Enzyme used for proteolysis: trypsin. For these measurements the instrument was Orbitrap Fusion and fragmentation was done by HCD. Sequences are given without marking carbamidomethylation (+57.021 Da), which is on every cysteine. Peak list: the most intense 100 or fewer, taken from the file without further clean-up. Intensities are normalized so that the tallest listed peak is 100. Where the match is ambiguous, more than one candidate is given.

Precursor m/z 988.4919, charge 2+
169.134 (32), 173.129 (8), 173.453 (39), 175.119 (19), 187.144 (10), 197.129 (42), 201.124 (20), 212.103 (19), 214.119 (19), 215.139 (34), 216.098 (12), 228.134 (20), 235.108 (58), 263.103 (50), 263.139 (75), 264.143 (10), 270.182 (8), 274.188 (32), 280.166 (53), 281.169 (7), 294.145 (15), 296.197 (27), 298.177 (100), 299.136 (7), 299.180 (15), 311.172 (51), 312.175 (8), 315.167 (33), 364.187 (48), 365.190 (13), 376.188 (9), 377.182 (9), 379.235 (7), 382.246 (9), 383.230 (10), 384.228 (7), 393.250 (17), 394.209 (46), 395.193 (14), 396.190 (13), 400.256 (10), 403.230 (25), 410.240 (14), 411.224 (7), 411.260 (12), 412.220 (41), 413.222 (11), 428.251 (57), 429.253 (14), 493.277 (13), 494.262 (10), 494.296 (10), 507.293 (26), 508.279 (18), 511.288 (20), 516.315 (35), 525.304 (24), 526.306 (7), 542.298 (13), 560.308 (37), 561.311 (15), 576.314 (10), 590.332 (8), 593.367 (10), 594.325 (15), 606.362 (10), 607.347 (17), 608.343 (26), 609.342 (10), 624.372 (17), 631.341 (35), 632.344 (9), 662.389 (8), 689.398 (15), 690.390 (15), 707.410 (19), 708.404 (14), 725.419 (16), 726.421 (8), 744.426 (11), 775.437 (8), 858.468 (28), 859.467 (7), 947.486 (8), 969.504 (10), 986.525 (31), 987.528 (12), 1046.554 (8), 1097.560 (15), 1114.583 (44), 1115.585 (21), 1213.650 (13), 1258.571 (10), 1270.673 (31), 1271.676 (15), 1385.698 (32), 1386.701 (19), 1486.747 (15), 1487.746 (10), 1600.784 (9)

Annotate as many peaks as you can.
y1 175.119
y2 274.188
y3 403.230
y4 516.315
y5 631.341
y6 744.426
y7 858.468
y8 986.525
y9 1114.583
y10 1213.650
y11 1270.673
y12 1385.698
y13 1486.747
y14 1600.784
b2 263.103
b3 376.188
y8-NH3 969.504
y9-NH3 1097.560
a2 235.108
y5 isotope 632.344
y7 isotope 859.467
y8 isotope 987.528
y9 isotope 1115.585
y11 isotope 1271.676
y12 isotope 1386.701
y13 isotope 1487.746

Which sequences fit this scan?
DFLNTN(+0.98)GVQQNIDIEVR (confident, 99%)

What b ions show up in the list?
b2 and b3.

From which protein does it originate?
Phosphoribosylformylglycinamidine synthase (purL, D5RA32), residues 607 to 623.

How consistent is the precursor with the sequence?
Calculated m/z: 988.4896; error: +2.3 ppm.

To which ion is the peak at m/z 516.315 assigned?
m/z 516.315 is identified as y4, representing the last 4 residues (IEVR), charge 1+.